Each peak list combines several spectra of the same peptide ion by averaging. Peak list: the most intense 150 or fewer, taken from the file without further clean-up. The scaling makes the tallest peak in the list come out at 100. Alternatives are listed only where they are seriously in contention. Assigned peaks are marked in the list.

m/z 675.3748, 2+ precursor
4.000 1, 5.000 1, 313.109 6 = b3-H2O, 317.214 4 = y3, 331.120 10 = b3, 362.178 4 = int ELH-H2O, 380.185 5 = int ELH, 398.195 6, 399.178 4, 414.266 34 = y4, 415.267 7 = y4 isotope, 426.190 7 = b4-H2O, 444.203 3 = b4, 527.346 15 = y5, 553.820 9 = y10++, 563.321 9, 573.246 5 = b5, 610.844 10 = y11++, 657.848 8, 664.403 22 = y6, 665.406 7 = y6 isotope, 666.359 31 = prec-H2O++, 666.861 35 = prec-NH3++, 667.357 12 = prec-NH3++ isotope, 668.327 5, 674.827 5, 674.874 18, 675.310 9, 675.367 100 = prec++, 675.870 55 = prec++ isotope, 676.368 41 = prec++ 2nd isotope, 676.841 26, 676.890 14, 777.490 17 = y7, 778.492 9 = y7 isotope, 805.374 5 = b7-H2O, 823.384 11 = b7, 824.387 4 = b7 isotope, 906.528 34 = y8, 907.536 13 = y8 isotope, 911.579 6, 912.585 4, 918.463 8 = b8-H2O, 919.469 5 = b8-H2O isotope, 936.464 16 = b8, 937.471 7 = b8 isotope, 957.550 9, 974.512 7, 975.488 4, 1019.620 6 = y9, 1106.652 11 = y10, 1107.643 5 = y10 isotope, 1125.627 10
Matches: {"ENSIELHLPGIK": "near certain"}
Explained intensity: 80% | Cleavages seen: 9 of 11 | Order not fixed by the main ion series: G10-K12

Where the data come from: Sample from Zea mays. Acquired with CID fragmentation.